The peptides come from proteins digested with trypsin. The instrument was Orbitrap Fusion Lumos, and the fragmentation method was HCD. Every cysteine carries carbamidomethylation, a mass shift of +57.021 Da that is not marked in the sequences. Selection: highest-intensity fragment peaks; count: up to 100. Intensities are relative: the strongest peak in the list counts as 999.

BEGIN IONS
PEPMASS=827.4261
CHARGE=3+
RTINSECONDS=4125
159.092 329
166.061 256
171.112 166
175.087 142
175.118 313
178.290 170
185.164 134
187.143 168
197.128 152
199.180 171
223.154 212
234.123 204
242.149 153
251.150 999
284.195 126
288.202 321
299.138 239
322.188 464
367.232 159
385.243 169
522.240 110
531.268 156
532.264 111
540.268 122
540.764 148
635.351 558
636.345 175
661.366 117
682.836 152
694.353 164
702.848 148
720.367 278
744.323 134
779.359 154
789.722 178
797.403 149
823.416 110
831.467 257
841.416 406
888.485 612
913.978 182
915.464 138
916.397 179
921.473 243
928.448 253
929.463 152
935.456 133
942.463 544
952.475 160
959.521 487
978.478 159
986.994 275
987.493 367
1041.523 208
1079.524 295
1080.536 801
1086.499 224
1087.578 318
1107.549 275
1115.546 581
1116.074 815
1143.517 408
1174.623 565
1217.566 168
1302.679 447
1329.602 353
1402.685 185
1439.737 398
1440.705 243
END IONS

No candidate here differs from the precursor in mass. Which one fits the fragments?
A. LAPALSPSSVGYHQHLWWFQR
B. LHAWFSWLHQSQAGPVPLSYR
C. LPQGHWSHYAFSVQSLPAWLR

B, LHAWFSWLHQSQAGPVPLSYR.

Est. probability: 99%
Fragment annotation: imm. W = 159.092; y1+ = 175.118; internal PV = 197.128; a2+ = 223.154; b2+ = 251.150; b3+ = 322.188; y5+ = 635.351; y13++ = 720.367; y20+++ = 789.722; y7+ = 831.467; y8+ = 888.485; b7+ = 928.448; y9+ = 959.521; y17-NH3++ = 978.478; y17++ = 986.994; y17++ isotope = 987.493; b8+ = 1041.523; y10+ = 1087.578; y19++ = 1115.546; y11+ = 1174.623; y12+ = 1302.679; y13+ = 1439.737